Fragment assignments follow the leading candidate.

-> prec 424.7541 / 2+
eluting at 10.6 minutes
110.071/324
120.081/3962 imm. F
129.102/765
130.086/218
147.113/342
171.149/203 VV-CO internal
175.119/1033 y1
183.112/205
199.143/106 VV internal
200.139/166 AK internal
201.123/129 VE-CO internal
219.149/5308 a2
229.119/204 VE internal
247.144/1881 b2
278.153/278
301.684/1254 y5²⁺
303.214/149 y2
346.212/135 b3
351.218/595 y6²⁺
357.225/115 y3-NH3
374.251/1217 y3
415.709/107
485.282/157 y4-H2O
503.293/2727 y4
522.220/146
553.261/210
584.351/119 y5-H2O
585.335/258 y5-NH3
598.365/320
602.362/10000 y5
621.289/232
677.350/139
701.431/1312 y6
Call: FVVEAKR
Posterior probability: 99%
PTMs: none
Theoretical neutral mass: 847.4916 Da
Bond coverage: 6 of 6
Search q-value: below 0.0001
Neutral mass: 847.494 Da

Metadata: Organism of origin: Akkermansia muciniphila ATCC BAA-835. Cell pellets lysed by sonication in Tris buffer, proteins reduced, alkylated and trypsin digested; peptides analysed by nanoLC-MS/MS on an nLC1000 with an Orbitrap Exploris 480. The sample: strain: MucT (ATCC BAA-835); material: cells; medium: basal medium; treatment: vehicle control; time: 21 h. Enzymatic digestion was performed using trypsin. Spectra from Orbitrap Exploris 480, fragmentation method HCD.